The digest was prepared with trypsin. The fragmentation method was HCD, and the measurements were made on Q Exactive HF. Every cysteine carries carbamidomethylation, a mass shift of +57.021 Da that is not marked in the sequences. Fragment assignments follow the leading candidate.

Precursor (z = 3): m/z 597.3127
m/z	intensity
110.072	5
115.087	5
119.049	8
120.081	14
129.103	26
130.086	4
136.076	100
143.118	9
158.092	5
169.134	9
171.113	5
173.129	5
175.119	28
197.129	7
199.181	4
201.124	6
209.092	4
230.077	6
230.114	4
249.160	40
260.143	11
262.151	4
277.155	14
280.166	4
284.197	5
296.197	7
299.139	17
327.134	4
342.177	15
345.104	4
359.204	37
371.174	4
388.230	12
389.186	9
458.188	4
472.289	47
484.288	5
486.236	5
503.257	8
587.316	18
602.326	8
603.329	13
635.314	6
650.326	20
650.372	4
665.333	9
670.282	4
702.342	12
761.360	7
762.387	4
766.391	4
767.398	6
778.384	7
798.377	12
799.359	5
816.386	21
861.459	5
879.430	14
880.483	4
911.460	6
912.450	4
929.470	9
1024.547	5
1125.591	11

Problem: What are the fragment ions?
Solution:
imm. Y	136.076
y1-NH3	158.092
internal PV-CO	169.134
y1	175.119
internal PV	197.129
internal ND	230.077
a2	249.160
internal MK	260.143
y2	262.151
b2	277.155
y3-NH3	342.177
internal NDD	345.104
y3	359.204
internal MKE-H2O	371.174
internal MKE	389.186
internal LNDD	458.188
y4	472.289
internal MKEP	486.236
y5	587.316
b5	665.333
y6	702.342
b6	762.387
y7-H2O	798.377
y7-NH3	799.359
y7	816.386
b7	861.459
y8-H2O	911.460
y8-NH3	912.450
y8	929.470
y10	1125.591

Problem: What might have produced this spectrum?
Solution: {"YLMKEPVLNDDLPSR": 0.99}

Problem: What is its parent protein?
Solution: Dimethylaniline monooxygenase [N-oxide-forming] 2 (Fmo2, Q8K2I3), residues 277 to 291.

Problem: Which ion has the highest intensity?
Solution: The m/z 136.076 peak is imm. Y, meaning the immonium ion of tyrosine.

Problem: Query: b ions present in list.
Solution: b2, b5, b6 and b7.